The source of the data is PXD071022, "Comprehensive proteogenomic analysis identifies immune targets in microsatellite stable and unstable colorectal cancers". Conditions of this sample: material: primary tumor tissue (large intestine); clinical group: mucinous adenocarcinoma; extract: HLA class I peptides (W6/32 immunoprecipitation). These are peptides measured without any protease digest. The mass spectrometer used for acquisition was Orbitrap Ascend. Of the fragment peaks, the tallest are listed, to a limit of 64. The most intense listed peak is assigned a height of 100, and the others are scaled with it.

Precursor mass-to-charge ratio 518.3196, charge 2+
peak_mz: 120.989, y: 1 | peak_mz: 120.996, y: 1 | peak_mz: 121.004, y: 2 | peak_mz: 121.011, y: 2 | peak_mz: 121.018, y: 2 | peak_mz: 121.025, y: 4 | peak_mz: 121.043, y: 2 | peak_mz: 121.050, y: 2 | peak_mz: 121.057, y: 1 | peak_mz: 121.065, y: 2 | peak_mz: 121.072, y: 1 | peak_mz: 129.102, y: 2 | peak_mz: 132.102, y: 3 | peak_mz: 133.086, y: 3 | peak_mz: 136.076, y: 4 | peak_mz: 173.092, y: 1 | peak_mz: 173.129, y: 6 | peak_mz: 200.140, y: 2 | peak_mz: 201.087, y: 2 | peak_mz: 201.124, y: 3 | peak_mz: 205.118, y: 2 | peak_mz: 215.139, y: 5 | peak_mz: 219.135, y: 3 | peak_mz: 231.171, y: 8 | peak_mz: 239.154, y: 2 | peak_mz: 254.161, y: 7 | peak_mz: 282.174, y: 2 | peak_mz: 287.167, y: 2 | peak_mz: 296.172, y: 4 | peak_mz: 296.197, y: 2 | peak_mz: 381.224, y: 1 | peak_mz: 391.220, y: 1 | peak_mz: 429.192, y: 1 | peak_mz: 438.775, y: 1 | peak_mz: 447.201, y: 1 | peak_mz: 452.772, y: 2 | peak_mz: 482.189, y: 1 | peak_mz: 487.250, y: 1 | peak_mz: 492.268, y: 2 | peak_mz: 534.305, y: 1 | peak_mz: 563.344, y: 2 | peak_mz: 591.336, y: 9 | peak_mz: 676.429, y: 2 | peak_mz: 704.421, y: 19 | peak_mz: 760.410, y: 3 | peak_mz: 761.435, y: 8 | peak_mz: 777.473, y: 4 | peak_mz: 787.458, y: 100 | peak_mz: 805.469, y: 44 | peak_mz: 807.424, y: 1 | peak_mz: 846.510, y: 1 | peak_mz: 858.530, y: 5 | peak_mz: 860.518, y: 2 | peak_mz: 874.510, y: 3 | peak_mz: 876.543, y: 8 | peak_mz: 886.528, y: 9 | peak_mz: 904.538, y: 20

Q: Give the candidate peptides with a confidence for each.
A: RPHTVLTVI [99%]

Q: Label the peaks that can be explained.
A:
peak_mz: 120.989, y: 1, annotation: ? | peak_mz: 120.996, y: 1, annotation: ? | peak_mz: 121.004, y: 2, annotation: ? | peak_mz: 121.011, y: 2, annotation: ? | peak_mz: 121.018, y: 2, annotation: ? | peak_mz: 121.025, y: 4, annotation: ? | peak_mz: 121.043, y: 2, annotation: ? | peak_mz: 121.050, y: 2, annotation: ? | peak_mz: 121.057, y: 1, annotation: ? | peak_mz: 121.065, y: 2, annotation: ? | peak_mz: 121.072, y: 1, annotation: ? | peak_mz: 129.102, y: 2, annotation: ? | peak_mz: 132.102, y: 3, annotation: y1 | peak_mz: 133.086, y: 3, annotation: ? | peak_mz: 136.076, y: 4, annotation: ? | peak_mz: 173.092, y: 1, annotation: ? | peak_mz: 173.129, y: 6, annotation: int TV-CO | peak_mz: 200.140, y: 2, annotation: ? | peak_mz: 201.087, y: 2, annotation: ? | peak_mz: 201.124, y: 3, annotation: int TV | peak_mz: 205.118, y: 2, annotation: ? | peak_mz: 215.139, y: 5, annotation: int LT | peak_mz: 219.135, y: 3, annotation: ? | peak_mz: 231.171, y: 8, annotation: y2 | peak_mz: 239.154, y: 2, annotation: ? | peak_mz: 254.161, y: 7, annotation: b2 | peak_mz: 282.174, y: 2, annotation: ? | peak_mz: 287.167, y: 2, annotation: b5-H2O²⁺ | peak_mz: 296.172, y: 4, annotation: b5²⁺ | peak_mz: 296.197, y: 2, annotation: ? | peak_mz: 381.224, y: 1, annotation: ? | peak_mz: 391.220, y: 1, annotation: b3 | peak_mz: 429.192, y: 1, annotation: ? | peak_mz: 438.775, y: 1, annotation: ? | peak_mz: 447.201, y: 1, annotation: ? | peak_mz: 452.772, y: 2, annotation: b8²⁺ | peak_mz: 482.189, y: 1, annotation: ? | peak_mz: 487.250, y: 1, annotation: ? | peak_mz: 492.268, y: 2, annotation: b4 | peak_mz: 534.305, y: 1, annotation: ? | peak_mz: 563.344, y: 2, annotation: a5 | peak_mz: 591.336, y: 9, annotation: b5 | peak_mz: 676.429, y: 2, annotation: a6 | peak_mz: 704.421, y: 19, annotation: b6 | peak_mz: 760.410, y: 3, annotation: ? | peak_mz: 761.435, y: 8, annotation: ? | peak_mz: 777.473, y: 4, annotation: a7 | peak_mz: 787.458, y: 100, annotation: b7-H2O | peak_mz: 805.469, y: 44, annotation: b7 | peak_mz: 807.424, y: 1, annotation: ? | peak_mz: 846.510, y: 1, annotation: ? | peak_mz: 858.530, y: 5, annotation: ? | peak_mz: 860.518, y: 2, annotation: ? | peak_mz: 874.510, y: 3, annotation: ? | peak_mz: 876.543, y: 8, annotation: a8 | peak_mz: 886.528, y: 9, annotation: b8-H2O | peak_mz: 904.538, y: 20, annotation: b8

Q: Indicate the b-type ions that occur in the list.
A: b2, b3, b4, b5, b6, b7 and b8.

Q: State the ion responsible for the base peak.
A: The identity of the m/z 787.458 peak is b7-H2O: the first 7 residues (RPHTVLT), charge 1+ after loss of water.